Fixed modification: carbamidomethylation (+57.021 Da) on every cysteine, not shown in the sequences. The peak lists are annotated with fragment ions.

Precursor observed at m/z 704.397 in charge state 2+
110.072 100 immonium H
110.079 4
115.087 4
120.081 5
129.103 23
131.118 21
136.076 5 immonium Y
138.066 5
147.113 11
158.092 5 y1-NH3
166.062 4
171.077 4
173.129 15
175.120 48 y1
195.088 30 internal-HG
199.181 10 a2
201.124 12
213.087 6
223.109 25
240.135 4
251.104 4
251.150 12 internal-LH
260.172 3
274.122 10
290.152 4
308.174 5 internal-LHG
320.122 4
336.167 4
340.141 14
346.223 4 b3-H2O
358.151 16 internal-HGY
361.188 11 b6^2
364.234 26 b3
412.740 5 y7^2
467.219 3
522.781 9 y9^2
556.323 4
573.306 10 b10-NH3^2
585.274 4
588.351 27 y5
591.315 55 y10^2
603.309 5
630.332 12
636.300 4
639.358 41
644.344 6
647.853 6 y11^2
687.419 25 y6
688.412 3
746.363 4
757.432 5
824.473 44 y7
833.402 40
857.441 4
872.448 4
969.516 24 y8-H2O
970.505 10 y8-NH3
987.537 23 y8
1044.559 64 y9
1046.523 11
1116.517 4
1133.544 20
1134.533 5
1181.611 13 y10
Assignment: ILHGYHVQITAR, firm
Mods: none
Calculated mass: 1406.7783 Da
Explained intensity: 62%
Source protein: Actin binding protein (NCU10073, Q7S016)
Residues: 126-137
Taxon: Neurospora crassa
Observed mass: 1406.779 Da
Residues whose order the peaks leave open: Q8-A11

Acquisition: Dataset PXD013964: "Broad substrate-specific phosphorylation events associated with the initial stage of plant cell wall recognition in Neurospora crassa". Sample from Neurospora crassa. The sample: strain: FGSC 2489; genotype: wild type; medium: Vogel's salts, pre-grown on 2% sucrose; treatment: D-xylose; dose: 2 mM; time: 2 minute. Digested with trypsin. Acquired on Q Exactive.